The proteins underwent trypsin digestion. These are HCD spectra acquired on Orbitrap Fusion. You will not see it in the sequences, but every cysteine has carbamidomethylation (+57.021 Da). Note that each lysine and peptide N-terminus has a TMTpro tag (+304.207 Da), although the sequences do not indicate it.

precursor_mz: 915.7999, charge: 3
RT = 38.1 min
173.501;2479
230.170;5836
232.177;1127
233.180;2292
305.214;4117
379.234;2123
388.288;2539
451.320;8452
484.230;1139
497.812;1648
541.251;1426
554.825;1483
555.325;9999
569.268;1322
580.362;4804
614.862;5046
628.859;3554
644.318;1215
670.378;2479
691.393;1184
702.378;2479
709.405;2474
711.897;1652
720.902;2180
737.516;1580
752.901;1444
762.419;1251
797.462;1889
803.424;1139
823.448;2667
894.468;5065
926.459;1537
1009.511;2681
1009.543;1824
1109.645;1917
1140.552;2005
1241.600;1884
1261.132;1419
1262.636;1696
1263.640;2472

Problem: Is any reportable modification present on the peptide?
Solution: Yes. Mods: oxidation on M6.

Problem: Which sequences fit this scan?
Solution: KQEDFM[Oxidation]TTMDANEEK (confidence 99%)

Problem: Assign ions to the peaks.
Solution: 451.32 y1; 580.36 y2; 709.41 y3; 823.45 y4; 1009.51 y6; 1140.55 y7; 1241.60 y8; 737.52 b1; 497.81 b3^2+; 1109.65 b4; 555.33 b4^2+; 628.86 b5^2+; 702.38 b6^2+; 752.90 b7^2+; 803.42 b8^2+; 926.46 b10^2+; 691.39 y3-H2O; 894.47 p-CH4SO^3+; 305.21 whole tag

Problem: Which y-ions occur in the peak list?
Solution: y1, y2, y3, y4, y6, y7 and y8.